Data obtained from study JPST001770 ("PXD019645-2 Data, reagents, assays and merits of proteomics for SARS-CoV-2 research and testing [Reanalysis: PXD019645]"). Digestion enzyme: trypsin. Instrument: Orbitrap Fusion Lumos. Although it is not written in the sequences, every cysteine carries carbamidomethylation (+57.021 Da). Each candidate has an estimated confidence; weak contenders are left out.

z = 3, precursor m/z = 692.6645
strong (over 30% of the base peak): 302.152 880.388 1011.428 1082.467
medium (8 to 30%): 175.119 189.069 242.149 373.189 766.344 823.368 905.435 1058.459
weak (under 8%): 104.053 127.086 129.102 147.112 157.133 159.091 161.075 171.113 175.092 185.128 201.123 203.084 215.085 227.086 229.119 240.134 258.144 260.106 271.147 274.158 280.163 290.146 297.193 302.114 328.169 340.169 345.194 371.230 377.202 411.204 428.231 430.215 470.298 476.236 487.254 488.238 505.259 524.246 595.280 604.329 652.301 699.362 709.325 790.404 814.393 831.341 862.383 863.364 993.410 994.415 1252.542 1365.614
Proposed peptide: KELVNDDEDIDWVQTEK (highly likely)
Modified residues: none | Calculated mass: 2074.9695 Da | Observed mass: 2074.972 Da | Residues whose order the peaks leave open: K1-E2, N5-D6, E8-D9, T15-E16
Fragment annotation: 147.112 = y1; 377.202 = y3; 505.259 = y4; 604.329 = y5; 790.404 = y6; 905.435 = y7; 258.144 = b2; 371.230 = b3; 470.298 = b4; 699.362 = b6; 814.393 = b7; 1058.459 = b9; 129.102 = y1-H2O; 487.254 = y4-H2O; 488.238 = y4-NH3; 240.134 = b2-H2O; 159.091 = W immonium